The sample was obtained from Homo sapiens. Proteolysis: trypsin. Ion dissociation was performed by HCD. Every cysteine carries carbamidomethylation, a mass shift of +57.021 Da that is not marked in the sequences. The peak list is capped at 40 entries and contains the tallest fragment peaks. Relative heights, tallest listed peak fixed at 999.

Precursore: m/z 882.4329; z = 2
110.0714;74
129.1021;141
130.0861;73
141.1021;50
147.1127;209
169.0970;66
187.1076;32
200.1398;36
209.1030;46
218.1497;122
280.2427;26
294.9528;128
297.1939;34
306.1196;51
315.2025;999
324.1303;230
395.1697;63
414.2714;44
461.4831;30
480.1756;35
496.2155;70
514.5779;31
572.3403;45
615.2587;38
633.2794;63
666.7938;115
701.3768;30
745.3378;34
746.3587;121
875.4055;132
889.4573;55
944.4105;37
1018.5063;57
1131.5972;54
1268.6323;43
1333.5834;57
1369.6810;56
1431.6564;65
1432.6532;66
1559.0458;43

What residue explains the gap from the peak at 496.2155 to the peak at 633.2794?
With a residue mass of 137.0589, histidine (H) matches the gap of 137.0639.

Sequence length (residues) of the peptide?
A total of 17 residues.

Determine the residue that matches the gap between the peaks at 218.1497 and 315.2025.
The two peaks differ by 97.0528; this matches proline (P), residue mass 97.0528.

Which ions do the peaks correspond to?
110.0714	imm. H
129.1021	y1-H2O
130.0861	y1-NH3
141.1021	int. PA-CO
147.1127	y1
169.0970	int. PA
187.1076	int. SV
200.1398	y2-H2O
209.1030	int. AH
218.1497	y2
297.1939	y3-H2O
306.1196	b3-H2O
315.2025	y3
324.1303	b3
395.1697	b4
414.2714	y4
496.2155	b5
572.3403	y6
615.2587	b6-H2O
633.2794	b6
666.7938	b13-H2O(2+)
701.3768	y7
746.3587	b7
875.4055	b8
889.4573	y9
1018.5063	y10
1131.5972	y11
1431.6564	b14-H2O
1432.6532	b14-H2O+i

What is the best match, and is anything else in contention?
  DAHATHLQ[Deamidated]STEASVPAK 0.99